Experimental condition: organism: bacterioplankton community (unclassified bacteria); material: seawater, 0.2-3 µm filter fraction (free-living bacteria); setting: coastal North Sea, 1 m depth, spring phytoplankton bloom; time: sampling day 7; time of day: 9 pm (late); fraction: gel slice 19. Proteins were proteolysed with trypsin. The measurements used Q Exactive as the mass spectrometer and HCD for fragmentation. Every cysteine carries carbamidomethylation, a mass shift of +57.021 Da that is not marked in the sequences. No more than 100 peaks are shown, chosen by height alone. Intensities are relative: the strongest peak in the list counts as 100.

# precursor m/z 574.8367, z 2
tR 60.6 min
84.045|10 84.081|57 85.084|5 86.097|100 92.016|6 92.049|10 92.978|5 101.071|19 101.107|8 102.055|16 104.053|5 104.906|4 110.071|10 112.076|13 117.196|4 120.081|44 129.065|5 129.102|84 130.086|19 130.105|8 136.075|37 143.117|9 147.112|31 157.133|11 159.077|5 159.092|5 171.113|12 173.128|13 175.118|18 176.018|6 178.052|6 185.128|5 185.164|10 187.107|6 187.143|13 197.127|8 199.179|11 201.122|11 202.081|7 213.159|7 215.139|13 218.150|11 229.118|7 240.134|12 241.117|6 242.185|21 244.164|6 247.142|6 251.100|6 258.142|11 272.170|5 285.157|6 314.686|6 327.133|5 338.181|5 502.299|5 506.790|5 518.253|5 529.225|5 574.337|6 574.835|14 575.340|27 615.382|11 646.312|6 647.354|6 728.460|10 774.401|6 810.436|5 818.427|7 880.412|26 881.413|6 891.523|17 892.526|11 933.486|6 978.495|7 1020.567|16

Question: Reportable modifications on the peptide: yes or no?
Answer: No.

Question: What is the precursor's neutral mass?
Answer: 1147.659 Da, which is the difference m/z − 1.00728 multiplied by 2.

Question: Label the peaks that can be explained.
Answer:
84.045  E-H2O immonium
84.081  K-NH3 immonium
85.084  K-NH3 immonium isotope
86.097  L/I immonium
101.107  a1
102.055  E immonium
129.102  y1-H2O
130.086  y1-NH3
130.105  y1-H2O isotope
136.075  Y immonium
147.112  y1
201.122  y2-NH3
218.150  y2
240.134  b2-H2O
241.117  b2-NH3
258.142  b2
285.157  int(LGN)
502.299  y5
574.835  precursor++
615.382  y6
728.460  y7
818.427  b7
891.523  y8
892.526  y8 isotope
1020.567  y9

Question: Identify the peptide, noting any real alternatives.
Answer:
#1 KEYILGNLAK 99%